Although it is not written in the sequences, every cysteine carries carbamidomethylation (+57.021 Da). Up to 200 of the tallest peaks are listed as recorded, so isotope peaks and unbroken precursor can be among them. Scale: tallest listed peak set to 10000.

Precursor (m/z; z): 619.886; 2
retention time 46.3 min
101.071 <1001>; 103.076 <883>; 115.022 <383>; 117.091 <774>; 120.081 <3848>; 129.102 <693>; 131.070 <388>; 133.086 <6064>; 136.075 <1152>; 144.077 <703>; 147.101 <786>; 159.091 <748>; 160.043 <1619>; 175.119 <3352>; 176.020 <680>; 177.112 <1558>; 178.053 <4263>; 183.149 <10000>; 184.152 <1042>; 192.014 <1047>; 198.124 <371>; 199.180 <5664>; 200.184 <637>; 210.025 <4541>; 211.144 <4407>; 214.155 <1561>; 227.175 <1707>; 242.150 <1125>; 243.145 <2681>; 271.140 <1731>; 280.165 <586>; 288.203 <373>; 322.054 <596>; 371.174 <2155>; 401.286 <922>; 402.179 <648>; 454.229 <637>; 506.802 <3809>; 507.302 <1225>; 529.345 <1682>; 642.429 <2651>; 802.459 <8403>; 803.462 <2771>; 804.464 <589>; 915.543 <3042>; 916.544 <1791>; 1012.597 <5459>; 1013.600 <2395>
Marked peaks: 101.071 -> immonium Q, 175.119 -> y1, 199.180 -> a2, 200.184 -> a2 M+1, 227.175 -> b2, 288.203 -> y2, 371.174 -> int PLC, 401.286 -> y3, 402.179 -> int CLQ, 506.802 -> y8(2+), 507.302 -> y8(2+) M+1, 529.345 -> y4, 642.429 -> y5, 802.459 -> y6, 803.462 -> y6 M+1, 804.464 -> y6 M+2, 915.543 -> y7, 916.544 -> y7 M+1, 1012.597 -> y8, 1013.600 -> y8 M+1
Possible peptides:
1. LLPLCLQLLR (prob. 0.99)
Modifications: only the fixed ones
Share of listed intensity explained: 48%
Bonds covered: 8 of 9
Protein's organism: Macrostomum lignano
Precursor neutral mass: 1237.757 Da
Stretches of unproven order: none

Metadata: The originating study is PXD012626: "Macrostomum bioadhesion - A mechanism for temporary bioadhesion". Sample species: Macrostomum lignano. enzyme=trypsin. These are HCD spectra acquired on Q Exactive.